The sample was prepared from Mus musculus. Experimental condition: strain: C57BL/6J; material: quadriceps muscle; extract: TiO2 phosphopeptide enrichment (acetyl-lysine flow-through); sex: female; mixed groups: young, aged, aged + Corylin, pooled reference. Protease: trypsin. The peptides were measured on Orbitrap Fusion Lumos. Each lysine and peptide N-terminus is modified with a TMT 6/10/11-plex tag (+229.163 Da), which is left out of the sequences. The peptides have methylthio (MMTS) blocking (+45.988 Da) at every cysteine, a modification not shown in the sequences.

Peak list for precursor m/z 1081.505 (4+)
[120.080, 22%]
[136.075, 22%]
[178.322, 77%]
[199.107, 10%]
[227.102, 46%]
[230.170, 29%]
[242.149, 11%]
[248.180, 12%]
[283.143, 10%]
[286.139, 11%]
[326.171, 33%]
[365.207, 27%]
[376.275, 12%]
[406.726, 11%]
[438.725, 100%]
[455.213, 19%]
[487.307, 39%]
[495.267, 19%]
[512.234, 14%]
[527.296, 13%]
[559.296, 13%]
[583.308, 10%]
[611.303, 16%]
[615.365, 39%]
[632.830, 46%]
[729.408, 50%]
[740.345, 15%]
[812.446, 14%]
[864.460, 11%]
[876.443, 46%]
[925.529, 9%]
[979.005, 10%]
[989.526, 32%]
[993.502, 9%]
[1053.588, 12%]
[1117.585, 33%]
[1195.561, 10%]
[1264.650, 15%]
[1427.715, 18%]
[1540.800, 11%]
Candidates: {"SGIQNM[Oxidation]LQFYIPEVEGVEQVM[Oxidation]DDDESDEKEANSS": 0.90}
Formula: C176[13C]8H286N42[15N]2O71S2 | Calculated mass: 4321.9772 Da | Matched intensity: 54% | Bond coverage: 12 of 33 | From protein: NFU1 iron-sulfur cluster scaffold homolog, mitochondrial (Nfu1, Q9QZ23) | Position in protein: 222-255 | Residues whose order the peaks leave open: S1-I3, P12-E25, S26-D27, K29-S34
Explained peaks:
- y6, 864.460
- y7 +E, 993.502
- y9 +SD, 1195.561
- b3 +SGI, 487.307
- b4 +Q, 615.365
- b5 +N, 729.408
- b6 +M[Oxidation], 876.443
- b7 +L, 989.526
- b8 +Q, 1117.585
- b9 +F, 1264.650
- b10 +Y, 1427.715
- b11 +I, 1540.800
- b6-CH4SO, 812.446
- b7-CH4SO, 925.529
- b8-CH4SO, 1053.588
- int. VEG, 286.139
- int. PEV, 326.171
- int. PEVE, 455.213
- int. PEVEG, 512.234
- int. PEVEGV, 611.303
- F immonium, 120.080
- Y immonium, 136.075
- cleaved tag, 230.170